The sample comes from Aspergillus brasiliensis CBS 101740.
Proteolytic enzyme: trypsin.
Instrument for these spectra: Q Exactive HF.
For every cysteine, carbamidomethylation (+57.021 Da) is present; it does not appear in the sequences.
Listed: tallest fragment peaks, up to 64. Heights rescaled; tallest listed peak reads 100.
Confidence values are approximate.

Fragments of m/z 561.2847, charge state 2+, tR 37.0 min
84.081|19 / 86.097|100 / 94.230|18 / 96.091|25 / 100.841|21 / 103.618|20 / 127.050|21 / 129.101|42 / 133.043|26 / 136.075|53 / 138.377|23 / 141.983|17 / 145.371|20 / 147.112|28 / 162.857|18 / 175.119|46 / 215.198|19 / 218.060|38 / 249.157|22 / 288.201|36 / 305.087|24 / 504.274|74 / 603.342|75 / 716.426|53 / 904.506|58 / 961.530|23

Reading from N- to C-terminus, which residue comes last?
R (arginine).

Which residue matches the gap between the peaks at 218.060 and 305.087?
Gap of 87.027 observed, consistent with residue mass 87.032 for serine (S).

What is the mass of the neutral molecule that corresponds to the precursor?
1120.555 Da, found by subtracting 1.00728 from the m/z and multiplying the difference by 2.

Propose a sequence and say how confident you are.
CGSTLVSELR, 0.99

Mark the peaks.
mz,ion
86.097,imm(L/I)
133.043,a1
175.119,y1
218.060,b2
288.201,y2
305.087,b3
504.274,y4
603.342,y5
716.426,y6
904.506,y8
961.530,y9

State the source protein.
Vacuolar protein sorting-associated protein 35 (ASPBRDRAFT_43283, A0A1L9UJU0), residues 45 to 54.

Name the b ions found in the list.
b2 and b3.

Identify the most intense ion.
The signal at m/z 86.097 corresponds to imm(L/I), namely the immonium ion of leucine or isoleucine.

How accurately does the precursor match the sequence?
The theoretical value, m/z 561.2846, yields a relative error of +0.2 ppm.